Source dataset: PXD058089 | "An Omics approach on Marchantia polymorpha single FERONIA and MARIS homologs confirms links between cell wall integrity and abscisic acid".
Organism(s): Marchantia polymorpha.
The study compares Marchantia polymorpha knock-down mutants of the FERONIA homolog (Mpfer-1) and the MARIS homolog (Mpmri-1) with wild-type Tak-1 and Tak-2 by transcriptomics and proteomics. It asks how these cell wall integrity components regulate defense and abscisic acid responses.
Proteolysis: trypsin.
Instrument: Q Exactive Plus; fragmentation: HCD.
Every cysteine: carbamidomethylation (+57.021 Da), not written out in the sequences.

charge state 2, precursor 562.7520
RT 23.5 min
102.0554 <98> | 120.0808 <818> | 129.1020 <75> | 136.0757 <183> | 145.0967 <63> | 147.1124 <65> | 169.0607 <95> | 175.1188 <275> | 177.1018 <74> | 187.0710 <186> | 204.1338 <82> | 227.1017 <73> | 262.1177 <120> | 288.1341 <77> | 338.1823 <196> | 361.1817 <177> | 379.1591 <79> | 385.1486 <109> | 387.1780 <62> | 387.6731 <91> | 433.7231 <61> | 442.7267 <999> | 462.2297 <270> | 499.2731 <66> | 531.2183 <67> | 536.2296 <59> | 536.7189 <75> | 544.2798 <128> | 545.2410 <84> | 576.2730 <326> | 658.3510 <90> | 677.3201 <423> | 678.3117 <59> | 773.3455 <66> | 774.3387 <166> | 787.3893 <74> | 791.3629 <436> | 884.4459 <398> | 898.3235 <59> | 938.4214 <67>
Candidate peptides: {"EGFNTNTGER": 0.99}
Theoretical neutral mass: 1123.4894 Da; Precursor error: +0.0 ppm; Matched intensity: 53%; Bonds covered: 7 of 9; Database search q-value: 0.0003
Peak assignments: {"120.0808": "Imm-F", "791.3629": "y_7", "677.3201": "y_6", "576.2730": "y_5", "175.1188": "y_1", "462.2297": "y_4", "187.0710": "b_2", "361.1817": "y_3", "774.3387": "y_7-NH3", "262.1177": "FN internal", "102.0554": "a_1", "169.0607": "b_2-H2O", "387.6731": "y_7-NH3++", "531.2183": "b_5-H2O", "773.3455": "y_7-H2O", "387.1780": "y_7-H2O++"}